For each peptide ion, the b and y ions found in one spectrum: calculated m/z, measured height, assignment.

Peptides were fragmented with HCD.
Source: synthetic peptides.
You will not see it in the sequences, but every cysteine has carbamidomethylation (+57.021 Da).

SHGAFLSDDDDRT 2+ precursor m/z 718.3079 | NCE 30
	225.10 999 b2+
	276.17 140 y2+
	282.12 260 b3+
	353.16 280 b4+
	391.19 230 y3+
	500.23 170 b5+
	506.22 80 y4+
	613.31 120 b6+
	621.25 100 y5+
	658.78 20 b12++
	674.79 210 y12++
	700.34 20 b7+
	736.27 50 y6+
	815.37 20 b8+
	823.31 250 y7+
	930.40 20 b9+
	936.39 190 y8+
	1045.42 30 b10+
	1083.46 210 y9+
	1154.50 120 y10+
	1211.52 619 y11+

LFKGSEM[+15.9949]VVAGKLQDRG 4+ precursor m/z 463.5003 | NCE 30
	232.14 90 y2+
	261.16 60 b2+
	315.18 20 y9+++
	331.68 30 b6++
	347.17 60 y3+
	358.71 130 y6++
	387.22 360 y7++
	405.20 190 b7++
	422.74 999 y8++
	472.27 779 y9++
	475.23 250 y4+
	521.80 260 y10++
	530.95 260 y15+++
	533.31 20 b5+
	579.97 220 y16+++
	588.31 420 y5+
	595.32 50 y11++
	662.35 160 b6+
	703.36 20 y13++
	716.40 30 y6+
	731.87 290 y14++
	773.43 210 y7+
	809.39 160 b7+
	844.46 210 y8+
	908.45 60 b8+
	943.53 50 y9+

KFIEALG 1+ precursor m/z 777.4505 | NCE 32
	189.12 110 y2+
	260.16 90 y3+
	276.17 320 b2+
	389.20 70 y4+
	389.25 659 b3+
	518.30 410 b4+
	589.33 999 b5+
	702.42 849 b6+

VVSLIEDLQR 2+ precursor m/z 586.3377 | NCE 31
	175.12 40 y1+
	199.14 240 b2+
	286.18 110 b3+
	303.18 30 y2+
	387.21 30 y6++
	399.26 30 b4+
	416.26 110 y3+
	531.29 110 y4+
	660.33 360 y5+
	773.42 440 y6+
	886.50 130 y7+
	973.53 999 y8+
	1072.60 50 y9+

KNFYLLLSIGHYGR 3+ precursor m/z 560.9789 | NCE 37
	175.12 180 y1+
	198.11 20 y3++
	232.14 100 y2+
	243.15 40 b2+
	266.63 200 y4++
	295.15 150 y5++
	351.69 60 y6++
	395.20 450 y3+
	451.75 50 y8++
	508.29 40 y9++
	532.26 220 y4+
	553.28 100 b4+
	564.83 20 y10++
	589.28 999 y5+
	666.36 300 b5+
	702.37 310 y6+
	779.45 270 b6+
	789.40 929 y7+
	892.53 60 b7+
	902.48 430 y8+
	979.56 30 b8+
	1015.57 240 y9+
	1128.65 110 y10+
	1291.72 50 y11+

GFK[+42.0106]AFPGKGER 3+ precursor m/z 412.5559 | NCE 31
	175.12 110 y1+
	205.10 80 b2+
	273.65 20 y5++
	304.16 20 y2+
	322.18 969 y6++
	361.18 220 y3+
	375.20 120 b3+
	395.71 190 y7++
	431.23 80 y8++
	446.24 40 b4+
	489.28 90 y4+
	516.29 150 y9++
	546.30 360 y5+
	643.35 999 y6+
	790.42 260 y7+
	861.46 140 y8+

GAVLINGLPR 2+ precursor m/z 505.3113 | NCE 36
	129.07 60 b2+
	175.12 90 y1+
	228.13 839 b3+
	272.17 240 y2+
	341.22 160 b4+
	385.26 30 y3+
	442.28 310 y4+
	556.32 979 y5+
	669.40 999 y6+
	782.49 639 y7+
	881.56 60 y8+

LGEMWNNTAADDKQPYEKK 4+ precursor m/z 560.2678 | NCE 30
	147.11 250 y1+
	171.11 240 b2+
	275.21 160 y2+
	300.16 310 b3+
	332.69 80 y5++
	404.25 40 y3+
	407.88 50 y10+++
	431.20 150 b4+
	460.76 110 y7++
	518.28 260 y8++
	541.27 50 y14+++
	575.79 230 y9++
	603.29 90 y15+++
	611.31 709 y10++
	617.28 50 b5+
	646.83 999 y11++
	664.37 589 y5+
	697.35 370 y12++
	697.99 60 b18+++
	731.32 110 b6+
	754.37 200 y13++
	792.43 90 y6+
	811.39 200 y14++
	904.43 90 y15++

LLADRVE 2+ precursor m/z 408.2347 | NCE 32
	148.06 10 y1+
	227.18 70 b2+
	247.13 10 y2+
	403.23 130 y3+
	518.26 90 y4+
	569.34 20 b5+
	589.29 999 y5+
	702.38 340 y6+